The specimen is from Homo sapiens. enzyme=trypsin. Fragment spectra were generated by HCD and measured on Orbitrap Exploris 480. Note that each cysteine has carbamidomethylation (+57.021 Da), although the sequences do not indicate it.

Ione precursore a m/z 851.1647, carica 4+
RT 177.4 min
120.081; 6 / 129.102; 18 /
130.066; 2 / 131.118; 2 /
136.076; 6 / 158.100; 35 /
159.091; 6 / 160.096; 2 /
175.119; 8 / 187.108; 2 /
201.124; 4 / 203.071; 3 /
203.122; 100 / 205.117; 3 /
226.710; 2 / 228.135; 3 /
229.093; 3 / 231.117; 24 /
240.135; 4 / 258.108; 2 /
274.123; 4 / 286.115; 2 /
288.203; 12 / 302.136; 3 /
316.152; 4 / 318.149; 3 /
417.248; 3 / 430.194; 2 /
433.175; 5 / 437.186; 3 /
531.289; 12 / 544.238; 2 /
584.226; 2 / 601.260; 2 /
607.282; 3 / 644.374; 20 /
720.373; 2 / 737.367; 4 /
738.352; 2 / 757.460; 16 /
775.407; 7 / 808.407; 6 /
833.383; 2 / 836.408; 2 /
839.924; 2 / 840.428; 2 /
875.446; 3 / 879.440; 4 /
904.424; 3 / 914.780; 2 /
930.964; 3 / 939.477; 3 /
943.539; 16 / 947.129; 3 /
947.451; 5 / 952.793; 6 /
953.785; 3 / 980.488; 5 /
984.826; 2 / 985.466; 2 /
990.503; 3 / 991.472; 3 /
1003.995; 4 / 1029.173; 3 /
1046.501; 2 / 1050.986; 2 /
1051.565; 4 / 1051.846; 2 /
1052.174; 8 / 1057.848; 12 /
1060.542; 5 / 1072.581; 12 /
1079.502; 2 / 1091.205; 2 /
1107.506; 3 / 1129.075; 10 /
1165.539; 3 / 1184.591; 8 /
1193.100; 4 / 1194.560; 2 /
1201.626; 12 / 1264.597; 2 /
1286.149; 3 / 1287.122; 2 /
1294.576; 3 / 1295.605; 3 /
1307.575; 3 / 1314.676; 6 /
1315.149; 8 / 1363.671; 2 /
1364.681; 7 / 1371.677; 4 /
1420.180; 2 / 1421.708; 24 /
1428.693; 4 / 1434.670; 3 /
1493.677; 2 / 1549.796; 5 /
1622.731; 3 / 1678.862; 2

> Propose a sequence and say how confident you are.
MVSDINNGWQHLEQAEKGYEEWLLNEIR
Est. probability: 99%

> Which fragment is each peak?
imm. Y 136.076 | imm. W 159.091 | imm. W isotope 160.096 | y1 175.119 | internal VS 187.108 | a2 203.122 | internal IN 228.135 | internal NN 229.093 | b2 231.117 | internal EQ 258.108 | internal NNG 286.115 | y2 288.203 | internal VSD 302.136 | internal SDI 316.152 | b3 318.149 | y3 417.248 | internal SDIN 430.194 | b4 433.175 | y4 531.289 | y5 644.374 | y6 757.460 | y12²⁺ 775.407 | y13²⁺ 839.924 | y13²⁺ isotope 840.428 | y14²⁺ 875.446 | y22³⁺ 914.780 | y15-NH3²⁺ 930.964 | y15²⁺ 939.477 | y7 943.539 | y23³⁺ 952.793 | y24³⁺ 990.503 | y16²⁺ 1003.995 | y26³⁺ 1057.848 | y17²⁺ 1060.542 | y8 1072.581 | y18²⁺ 1129.075 | b20²⁺ 1165.539 | y9-NH3 1184.591 | y19²⁺ 1193.100 | y9 1201.626 | y20²⁺ 1286.149 | y10 1364.681 | y22²⁺ 1371.677 | y23-NH3²⁺ 1420.180 | y11 1421.708 | y23²⁺ 1428.693 | y12 1549.796 | y13 1678.862

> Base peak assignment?
That's a2 at m/z 203.122, in other words the first 2 residues (MV), charge 1+, minus CO.

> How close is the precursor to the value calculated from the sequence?
The calculated value is m/z 851.1609, and the resulting error is +4.4 ppm.

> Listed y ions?
y1, y2, y3, y4, y5, y6, y7, y8, y9, y10, y11, y12, y13, y14, y15, y16, y17, y18, y19, y20, y22, y23, y24 and y26.